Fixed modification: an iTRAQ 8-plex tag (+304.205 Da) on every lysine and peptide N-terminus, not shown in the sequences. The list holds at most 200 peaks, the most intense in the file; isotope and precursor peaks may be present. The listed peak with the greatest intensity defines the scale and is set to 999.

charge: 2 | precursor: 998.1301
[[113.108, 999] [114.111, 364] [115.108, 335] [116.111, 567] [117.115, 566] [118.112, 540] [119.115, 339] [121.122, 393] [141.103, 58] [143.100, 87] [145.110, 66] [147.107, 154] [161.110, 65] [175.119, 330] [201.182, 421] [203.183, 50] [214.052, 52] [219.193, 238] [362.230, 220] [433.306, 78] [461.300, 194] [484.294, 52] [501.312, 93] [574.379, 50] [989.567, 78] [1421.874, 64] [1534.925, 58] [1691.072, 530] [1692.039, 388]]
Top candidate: GVLKVFLENVIR, 0.99
PTMs: only the fixed ones; Chemical formula: C79[13C]14H159N23[15N]2O22; Calculated monoisotopic mass: 1994.2502 Da; Mass error: -2.3 ppm; Share of listed intensity explained: 72%; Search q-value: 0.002; Measured neutral mass: 1994.246 Da; Residues whose order the peaks leave open: V5-E8, N9-I11
Labelled peaks: 175.119 [y1]; 501.312 [y4]; 989.567 [y8]; 1421.874 [y9]; 1534.925 [y10]; 362.230 [b1]; 461.300 [b2]; 574.379 [b3]; 484.294 [y4-NH3]; 433.306 [a2]; 113.108 [reporter]; 114.111 [reporter]; 115.108 [reporter]; 116.111 [reporter]; 117.115 [reporter]; 118.112 [reporter]; 119.115 [reporter]; 121.122 [reporter]

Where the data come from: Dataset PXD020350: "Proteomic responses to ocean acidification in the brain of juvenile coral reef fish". Sample species: Acanthochromis polyacanthus. The sample: material: whole brain; time: juvenile, 5 weeks old; extract: protein, tryptic peptides, SCX fractionated; mixed channels: control and elevated CO2 (short-term, long-term, inter-generational) for sensitive and tolerant parental phenotypes. Enzymatic digestion was performed using trypsin. Instrument | Q Exactive HF.